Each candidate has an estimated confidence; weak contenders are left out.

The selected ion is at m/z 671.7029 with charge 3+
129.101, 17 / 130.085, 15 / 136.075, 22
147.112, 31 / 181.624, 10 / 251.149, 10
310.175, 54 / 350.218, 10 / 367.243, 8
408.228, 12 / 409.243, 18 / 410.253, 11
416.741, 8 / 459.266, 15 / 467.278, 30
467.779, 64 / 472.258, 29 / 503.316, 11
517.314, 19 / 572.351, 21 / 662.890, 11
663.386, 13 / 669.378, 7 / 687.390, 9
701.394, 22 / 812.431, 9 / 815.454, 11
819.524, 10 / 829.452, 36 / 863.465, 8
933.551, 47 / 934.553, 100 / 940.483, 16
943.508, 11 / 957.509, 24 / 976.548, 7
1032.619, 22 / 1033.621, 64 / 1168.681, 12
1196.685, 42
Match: LHVHTVQQLQQELANVR
Estimated confidence: very strong
Modified residues: none; Chemical formula: C87H145N29O26; Explained intensity: 27%; Order taken from the database: L1-H2, H4-V6, A14-R17
Interpreted peaks: 251.149 = b2; 350.218 = b3; 408.228 = b7²⁺; 459.266 = y4; 472.258 = b8²⁺; 572.351 = y5; 669.378 = b6-H2O; 687.390 = b6; 701.394 = y6; 812.431 = y7-NH3; 815.454 = b7; 829.452 = y7; 940.483 = y8-NH3; 943.508 = b8; 957.509 = y8

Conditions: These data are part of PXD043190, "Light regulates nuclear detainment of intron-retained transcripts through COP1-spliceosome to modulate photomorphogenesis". In terms of species, the sample is from Arabidopsis thaliana. Sample details: genotype: DCS3 overexpression (HA tag); treatment: immunoprecipitation bait DCS3 (HA tag). The protein sample was treated with trypsin for digestion. Fragmentation: HCD; instrument: Orbitrap Fusion.